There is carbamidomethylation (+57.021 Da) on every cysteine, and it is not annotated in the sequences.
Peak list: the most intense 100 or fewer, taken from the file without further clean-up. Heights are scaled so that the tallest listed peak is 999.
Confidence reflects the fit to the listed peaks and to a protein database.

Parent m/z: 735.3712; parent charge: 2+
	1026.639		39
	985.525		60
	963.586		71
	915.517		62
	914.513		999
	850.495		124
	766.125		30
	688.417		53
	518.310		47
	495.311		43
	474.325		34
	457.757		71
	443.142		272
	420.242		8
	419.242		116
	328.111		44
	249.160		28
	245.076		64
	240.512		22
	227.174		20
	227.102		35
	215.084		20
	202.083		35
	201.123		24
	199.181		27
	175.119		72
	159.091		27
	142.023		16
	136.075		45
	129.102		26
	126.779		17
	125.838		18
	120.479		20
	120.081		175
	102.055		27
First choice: [Gln->pyro-Glu]-QSEDLPEAVVLMR [firm]
Mods: cyclisation to pyroglutamate on the N-terminus
Molecular formula: C63H104N16O22S
Share of listed intensity explained: 67%
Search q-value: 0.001
Organism: Drosophila melanogaster
Neutral mass: 1468.728 Da
Order taken from the database: Q1-E3, P6-E7, A8-V9, L11-M12
Fragment assignments: 102.055 Imm-E; 175.119 y1+; 227.102 internal PE; 245.076 internal ED; 328.111 b3+; 419.242 y3+; 420.242 y3+ isotope; 443.142 b4+; 457.757 y8++; 518.310 y4+; 688.417 y6+; 914.513 y8+; 915.517 y8+ isotope

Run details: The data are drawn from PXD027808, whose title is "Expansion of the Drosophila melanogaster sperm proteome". The sample under study is from Drosophila melanogaster. Conditions of this sample: strain: w1118; material: sperm from seminal vesicles; time: 7 days old; medium: cornmeal medium. Enzyme: trypsin. Instrument = Q Exactive.